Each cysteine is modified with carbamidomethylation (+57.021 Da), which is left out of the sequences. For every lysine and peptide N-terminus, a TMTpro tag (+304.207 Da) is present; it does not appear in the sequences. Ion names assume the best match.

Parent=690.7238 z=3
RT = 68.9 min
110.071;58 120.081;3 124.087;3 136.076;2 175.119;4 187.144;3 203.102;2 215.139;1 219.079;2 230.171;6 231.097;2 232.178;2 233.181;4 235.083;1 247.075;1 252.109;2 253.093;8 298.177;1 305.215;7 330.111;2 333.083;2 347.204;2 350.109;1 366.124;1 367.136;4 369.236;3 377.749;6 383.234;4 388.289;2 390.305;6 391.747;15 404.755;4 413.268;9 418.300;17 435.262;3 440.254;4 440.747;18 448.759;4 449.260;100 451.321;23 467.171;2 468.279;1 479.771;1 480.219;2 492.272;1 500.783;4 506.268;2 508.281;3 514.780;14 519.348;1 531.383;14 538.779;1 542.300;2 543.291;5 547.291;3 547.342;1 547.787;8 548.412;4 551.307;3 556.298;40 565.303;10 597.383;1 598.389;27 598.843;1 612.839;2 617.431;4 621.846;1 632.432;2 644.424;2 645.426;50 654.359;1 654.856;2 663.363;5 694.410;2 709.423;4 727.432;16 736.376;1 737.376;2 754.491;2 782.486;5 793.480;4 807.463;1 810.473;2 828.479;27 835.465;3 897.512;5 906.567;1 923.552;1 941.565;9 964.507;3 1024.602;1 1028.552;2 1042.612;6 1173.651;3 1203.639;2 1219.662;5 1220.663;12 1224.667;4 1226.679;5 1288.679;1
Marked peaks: 451.32 is y_1, 598.39 is y_2, 727.43 is y_3, 828.48 is y_4, 941.57 is y_5, 1042.61 is y_6, 1173.65 is y_7, 1288.68 is y_8, 418.30 is b_1, 531.38 is b_2, 645.43 is b_3, 782.49 is b_4, 391.75 is b_4++, 897.51 is b_5, 449.26 is b_5++, 1028.55 is b_6, 514.78 is b_6++, 565.30 is b_7++, 621.85 is b_8++, 709.42 is y_3-H2O, 810.47 is y_4-H2O, 923.55 is y_5-H2O, 1024.60 is y_6-H2O, 383.23 is b_4-NH3++, 440.25 is b_5-H2O++, 440.75 is b_5-NH3++, 506.27 is b_6-NH3++, 556.30 is b_7-H2O++, 1224.67 is b_8-H2O, 612.84 is b_8-H2O++, 663.36 is b_9-H2O++, 390.31 is a_1, 617.43 is a_3, 754.49 is a_4, 187.14 is internal-TL-CO, 203.10 is internal-TE-CO, 215.14 is internal-TL, 219.08 is internal-DM-CO, 231.10 is internal-TE, 247.08 is internal-DM, 252.11 is internal-NH, 253.09 is internal-HD, 367.14 is internal-NHD, 480.22 is internal-LNHD, 110.07 is imm H, 120.08 is imm F, 305.22 is tag ion
Best match: ILNHDMTLTEFK, 0.99
Chemical formula: C81[13C]14H154N18[15N]4O26S; Cleavages seen: 11 of 11; Source protein: Heme A synthase COX15 (COX15, Q7KZN9)

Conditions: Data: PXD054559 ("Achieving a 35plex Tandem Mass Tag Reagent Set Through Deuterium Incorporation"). Organism of origin: Homo sapiens. Digest: trypsin. Precursors were fragmented using HCD.